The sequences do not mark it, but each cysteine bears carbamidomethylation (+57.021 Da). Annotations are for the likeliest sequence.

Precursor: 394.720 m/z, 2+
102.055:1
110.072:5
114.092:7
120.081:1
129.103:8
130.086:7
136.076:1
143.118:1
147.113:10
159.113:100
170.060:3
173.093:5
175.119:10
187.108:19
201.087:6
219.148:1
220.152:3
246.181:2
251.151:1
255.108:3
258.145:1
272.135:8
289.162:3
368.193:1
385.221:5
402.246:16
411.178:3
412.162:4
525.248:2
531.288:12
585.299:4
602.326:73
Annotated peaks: y1 (175.119) | y2 (289.162) | y3 (402.246) | y4 (531.288) | y5 (602.326) | b2 (187.108) | b3 (258.145) | y2-NH3 (272.135) | y3-NH3 (385.221) | y5-NH3 (585.299) | a2 (159.113) | internal AE-CO (173.093) | internal AE (201.087) | E immonium (102.055)
Leading candidate: SVAEINR
Estimated probability: 90%
Modifications: none | Molecular formula: C32H57N11O12 | Monoisotopic mass: 787.4188 Da | Explained intensity: 80% | Cleavages seen: 5 of 6 | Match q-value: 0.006 | Source protein: 2-Hydroxyacid oxidase 2 (HAO2, Q9NYQ3) | Organism: Homo sapiens

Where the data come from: Organism: Homo sapiens. Sample details: run type: fraction series; material: kidney cortex biopsy, pooled; fraction: gel slice 16. Proteins were subjected to digestion with trypsin. Recorded on Q Exactive HF.